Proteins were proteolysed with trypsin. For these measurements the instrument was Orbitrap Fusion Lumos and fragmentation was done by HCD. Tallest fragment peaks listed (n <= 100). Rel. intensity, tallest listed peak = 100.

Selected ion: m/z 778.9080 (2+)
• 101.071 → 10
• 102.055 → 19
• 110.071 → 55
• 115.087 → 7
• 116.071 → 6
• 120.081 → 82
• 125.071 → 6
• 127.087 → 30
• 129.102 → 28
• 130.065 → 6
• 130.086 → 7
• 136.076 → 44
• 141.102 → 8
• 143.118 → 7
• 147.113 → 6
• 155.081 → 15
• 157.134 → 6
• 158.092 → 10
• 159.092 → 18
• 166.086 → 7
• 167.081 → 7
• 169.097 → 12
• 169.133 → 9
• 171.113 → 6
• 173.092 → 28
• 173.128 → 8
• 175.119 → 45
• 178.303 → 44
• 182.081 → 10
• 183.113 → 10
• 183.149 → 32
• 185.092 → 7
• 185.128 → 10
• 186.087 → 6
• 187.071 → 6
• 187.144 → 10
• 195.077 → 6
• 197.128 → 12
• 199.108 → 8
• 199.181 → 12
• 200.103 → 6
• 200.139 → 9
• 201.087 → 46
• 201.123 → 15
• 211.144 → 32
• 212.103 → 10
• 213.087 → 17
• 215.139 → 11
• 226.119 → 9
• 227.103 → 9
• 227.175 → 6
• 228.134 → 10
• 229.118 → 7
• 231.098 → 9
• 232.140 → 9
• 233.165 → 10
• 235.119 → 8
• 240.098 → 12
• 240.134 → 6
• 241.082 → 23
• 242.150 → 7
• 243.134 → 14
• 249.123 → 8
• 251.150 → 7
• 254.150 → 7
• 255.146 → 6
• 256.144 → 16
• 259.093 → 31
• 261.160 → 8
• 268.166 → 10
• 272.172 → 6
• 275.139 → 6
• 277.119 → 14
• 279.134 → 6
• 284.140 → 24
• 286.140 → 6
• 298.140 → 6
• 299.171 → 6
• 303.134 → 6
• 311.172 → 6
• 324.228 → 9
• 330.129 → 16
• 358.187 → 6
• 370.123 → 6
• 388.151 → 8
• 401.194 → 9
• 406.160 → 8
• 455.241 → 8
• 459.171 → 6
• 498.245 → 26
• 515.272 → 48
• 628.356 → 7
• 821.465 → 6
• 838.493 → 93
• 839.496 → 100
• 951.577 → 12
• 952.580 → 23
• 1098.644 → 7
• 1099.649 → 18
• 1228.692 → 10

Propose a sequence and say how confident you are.
AEEEFLPLLPWGR (confident)

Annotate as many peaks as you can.
102.055 [imm. E]; 120.081 [imm. F]; 158.092 [y1-NH3+]; 159.092 [imm. W]; 173.092 [a2+]; 175.119 [y1+]; 201.087 [b2+]; 232.140 [y2+]; 324.228 [int. LPL]; 330.129 [b3+]; 388.151 [int. EEF-H2O]; 401.194 [y3-NH3+]; 406.160 [int. EEF]; 459.171 [b4+]; 498.245 [y4-NH3+]; 515.272 [y4+]; 628.356 [y5+]; 821.465 [y7-NH3+]; 838.493 [y7+]; 839.496 [y7+ iso1]; 951.577 [y8+]; 1098.644 [y9+]

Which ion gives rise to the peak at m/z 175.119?
The identity of the m/z 175.119 peak is y1+: the last residue (R), charge 1+.

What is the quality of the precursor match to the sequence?
Using the theoretical m/z of 778.9090, one obtains an error of -1.3 ppm.

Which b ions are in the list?
b2, b3 and b4.